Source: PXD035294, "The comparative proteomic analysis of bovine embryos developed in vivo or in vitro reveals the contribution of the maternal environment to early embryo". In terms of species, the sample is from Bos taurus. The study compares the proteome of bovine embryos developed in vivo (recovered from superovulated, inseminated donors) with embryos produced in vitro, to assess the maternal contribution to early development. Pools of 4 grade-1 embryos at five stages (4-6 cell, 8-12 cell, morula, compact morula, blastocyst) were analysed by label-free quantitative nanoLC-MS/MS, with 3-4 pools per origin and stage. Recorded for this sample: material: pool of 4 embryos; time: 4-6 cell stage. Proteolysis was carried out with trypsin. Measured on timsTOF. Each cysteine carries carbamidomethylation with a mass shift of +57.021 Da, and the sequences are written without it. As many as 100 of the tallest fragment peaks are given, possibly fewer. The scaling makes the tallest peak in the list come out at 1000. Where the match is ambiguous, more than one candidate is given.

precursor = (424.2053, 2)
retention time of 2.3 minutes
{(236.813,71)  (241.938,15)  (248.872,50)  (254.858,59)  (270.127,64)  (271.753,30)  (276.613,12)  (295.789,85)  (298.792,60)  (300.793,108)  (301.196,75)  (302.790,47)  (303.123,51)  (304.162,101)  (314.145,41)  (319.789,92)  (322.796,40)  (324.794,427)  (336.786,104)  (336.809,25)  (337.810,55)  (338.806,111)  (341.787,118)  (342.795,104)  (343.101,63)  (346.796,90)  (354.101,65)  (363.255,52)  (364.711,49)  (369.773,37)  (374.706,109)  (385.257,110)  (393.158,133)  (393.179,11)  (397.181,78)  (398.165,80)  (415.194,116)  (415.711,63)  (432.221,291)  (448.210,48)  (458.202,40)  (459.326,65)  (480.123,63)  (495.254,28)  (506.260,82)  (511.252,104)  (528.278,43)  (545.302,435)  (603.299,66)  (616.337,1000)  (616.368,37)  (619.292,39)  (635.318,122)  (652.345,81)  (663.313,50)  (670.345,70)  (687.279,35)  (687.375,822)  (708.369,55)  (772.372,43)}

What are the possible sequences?
* CAALQER	confident

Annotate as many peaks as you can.
y5 616.337 | y6 687.375 | y4 545.302 | y3 432.221 | y3-NH3 415.194 | y2 304.162 | y6-NH3 670.345 | y4-NH3 528.278

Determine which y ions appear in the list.
y2, y3, y4, y5 and y6.